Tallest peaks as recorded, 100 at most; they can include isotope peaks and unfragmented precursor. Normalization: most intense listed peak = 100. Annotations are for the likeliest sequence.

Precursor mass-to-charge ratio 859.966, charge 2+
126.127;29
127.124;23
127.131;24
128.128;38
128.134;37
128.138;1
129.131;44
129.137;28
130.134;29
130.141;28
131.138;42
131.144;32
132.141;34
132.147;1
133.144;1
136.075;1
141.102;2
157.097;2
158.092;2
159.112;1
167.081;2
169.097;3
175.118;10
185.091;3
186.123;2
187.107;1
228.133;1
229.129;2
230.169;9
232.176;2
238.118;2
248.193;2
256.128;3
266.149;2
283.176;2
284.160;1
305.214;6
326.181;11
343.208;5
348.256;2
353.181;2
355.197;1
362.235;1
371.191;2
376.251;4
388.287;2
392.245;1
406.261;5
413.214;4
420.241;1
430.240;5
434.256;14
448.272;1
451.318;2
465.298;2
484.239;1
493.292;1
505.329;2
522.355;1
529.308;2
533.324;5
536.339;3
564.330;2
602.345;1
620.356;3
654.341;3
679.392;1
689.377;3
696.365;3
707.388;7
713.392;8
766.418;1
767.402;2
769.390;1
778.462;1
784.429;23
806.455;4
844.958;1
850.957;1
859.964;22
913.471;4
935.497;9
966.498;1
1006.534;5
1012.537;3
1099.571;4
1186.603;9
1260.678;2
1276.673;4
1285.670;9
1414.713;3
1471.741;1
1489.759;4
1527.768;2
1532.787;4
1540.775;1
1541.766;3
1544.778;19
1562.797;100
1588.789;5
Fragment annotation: 175.118 y1 +R, 343.208 y3 +PA, 430.240 y4 +S, 529.308 y5 +V, 713.392 y7 +PS, 784.429 y8 +A, 913.471 y9 +E, 1012.537 y10 +V, 1099.571 y11 +S, 1186.603 y12 +S, 1285.670 y13 +V, 434.256 b1 +[+304.2071]-E, 533.324 b2 +V, 620.356 b3 +S, 707.388 b4 +S, 806.455 b5 +V, 935.497 b6 +E, 1006.534 b7 +A, 158.092 y1-NH3, 229.129 y2-NH3, 326.181 y3-NH3, 413.214 y4-NH3, 696.365 y7-NH3, 766.418 y8-H2O, 767.402 y8-NH3, 602.345 b3-H2O, 689.377 b4-H2O, 406.261 a1, 505.329 a2, 679.392 a4, 778.462 a5, 850.957 precursor-H2O^2+, 859.964 precursor^2+, 141.102 int(AP-CO), 157.097 int(PS-CO), 159.112 int(VS-CO), 167.081 int(PS-H2O), 169.097 int(AP), 185.091 int(PS), 187.107 int(VS), 238.118 int(APS-H2O), 256.128 int(APS), 266.149 int(PSV-H2O), 284.160 int(PSV), 355.197 int(APSV), 371.191 int(PSVS), 305.214 cleaved tag, 126.127 reporter ion, 127.124 reporter ion, 127.131 reporter ion, 128.128 reporter ion, 128.134 reporter ion, 128.138 reporter ion, 129.131 reporter ion, 129.137 reporter ion, 130.134 reporter ion, 130.141 reporter ion, 131.138 reporter ion, 131.144 reporter ion, 132.141 reporter ion, 132.147 reporter ion, 133.144 reporter ion
Candidates:
#1 [+304.2071]-EVSSVEAPSVSPAR: confident, 99%
Modifications: a TMTpro tag on the N-terminus | Elemental formula: C67[13C]7H124N18[15N]2O26 | Monoisotopic mass: 1717.9171 Da | Bond coverage: 11 of 13 | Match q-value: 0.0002 | Protein's organism: Mus musculus | Observed mass: 1717.917 Da

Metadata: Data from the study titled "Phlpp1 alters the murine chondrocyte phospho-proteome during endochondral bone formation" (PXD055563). The sample originates from Mus musculus. Sample details: material: chondrocytes; extract: total protein (unenriched); fraction: 03. Cleavage enzyme: trypsin. Analysis was carried out on Orbitrap Fusion Lumos.